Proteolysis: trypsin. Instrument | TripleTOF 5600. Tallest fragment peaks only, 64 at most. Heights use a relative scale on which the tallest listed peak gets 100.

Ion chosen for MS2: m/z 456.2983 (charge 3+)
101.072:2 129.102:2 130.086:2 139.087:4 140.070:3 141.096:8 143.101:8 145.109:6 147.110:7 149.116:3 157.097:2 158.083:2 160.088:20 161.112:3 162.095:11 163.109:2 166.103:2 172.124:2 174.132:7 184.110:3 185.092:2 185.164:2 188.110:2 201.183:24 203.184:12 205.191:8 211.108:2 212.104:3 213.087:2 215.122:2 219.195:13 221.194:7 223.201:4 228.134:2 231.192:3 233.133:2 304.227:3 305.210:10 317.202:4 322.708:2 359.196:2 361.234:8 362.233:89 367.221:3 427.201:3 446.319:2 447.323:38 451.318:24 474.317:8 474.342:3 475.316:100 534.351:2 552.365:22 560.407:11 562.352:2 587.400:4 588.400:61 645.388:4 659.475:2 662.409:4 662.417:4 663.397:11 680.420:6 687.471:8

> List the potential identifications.
[+304.2054]-GILVQTK[+304.2054]
Match confidence: 0.99

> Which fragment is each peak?
y(1)+ (451.318) | y(2)+ (552.365) | y(3)+ (680.420) | b(1)+ (362.233) | b(2)+ (475.316) | b(3)+ (588.400) | b(4)+ (687.471) | y(2)-H2O+ (534.351) | y(3)-H2O+ (662.417) | y(3)-NH3+ (663.397) | a(2)+ (447.323) | a(3)+ (560.407) | a(4)+ (659.475) | int VQ (228.134) | Q immonium (101.072) | intact tag (305.210)

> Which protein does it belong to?
Histone H1.2 (H1-2, P15864), residues 91 to 97.

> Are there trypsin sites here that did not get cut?
None were missed.